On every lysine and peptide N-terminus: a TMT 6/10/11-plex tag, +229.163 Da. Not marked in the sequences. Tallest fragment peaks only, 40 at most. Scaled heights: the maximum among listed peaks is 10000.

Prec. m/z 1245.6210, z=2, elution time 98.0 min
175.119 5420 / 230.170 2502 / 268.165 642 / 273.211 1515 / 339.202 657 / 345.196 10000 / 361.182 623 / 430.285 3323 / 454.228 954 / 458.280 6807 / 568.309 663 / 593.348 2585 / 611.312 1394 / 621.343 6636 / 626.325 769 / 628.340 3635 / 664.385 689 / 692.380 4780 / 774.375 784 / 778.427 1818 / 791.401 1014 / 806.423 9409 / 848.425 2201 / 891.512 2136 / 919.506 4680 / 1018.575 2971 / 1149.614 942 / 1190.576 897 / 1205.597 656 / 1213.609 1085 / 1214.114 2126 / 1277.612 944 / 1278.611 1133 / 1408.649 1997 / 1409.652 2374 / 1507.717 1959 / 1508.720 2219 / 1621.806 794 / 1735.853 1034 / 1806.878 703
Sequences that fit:
1. DLYANIVMSGGTTM(+15.99)YPGIADR - 70%
2. DLYANIVM(+15.99)SGGTTMYPGIADR - 20%
The fragments leave the site open.
Measured neutral mass: 2489.227 Da
Ions assigned (top candidate): y1 = 175.119, tag ion = 230.170, PGI internal = 268.165, PGIA internal = 339.202, b1 = 345.196, y3 = 361.182, a2 = 430.285, PGIAD internal = 454.228, b2 = 458.280, a3 = 593.348, y6-NH3 = 611.312, b3 = 621.343, y6 = 628.340, a4 = 664.385, b4 = 692.380, y7-NH3 = 774.375, a5 = 778.427, y7 = 791.401, b5 = 806.423, a6 = 891.512, b6 = 919.506, b7 = 1018.575, b8 = 1149.614, y12-CH4SO = 1190.576, parent-CH4SO++ = 1213.609, parent-CH4SO++ isotope = 1214.114, y13-CH4SO = 1277.612, y13-CH4SO isotope = 1278.611, y14-CH4SO = 1408.649, y14-CH4SO isotope = 1409.652, y15-CH4SO = 1507.717, y15-CH4SO isotope = 1508.720

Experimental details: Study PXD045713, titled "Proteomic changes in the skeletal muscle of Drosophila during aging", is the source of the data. Organism of origin: Drosophila melanogaster. Sample conditions: run type: fraction series; strain: w1118; material: thorax (skeletal muscle), male; mixed conditions: age 1 week and 8 weeks; fraction: 1. For digestion, trypsin was used. Which instrument and fragmentation? Orbitrap Fusion and HCD.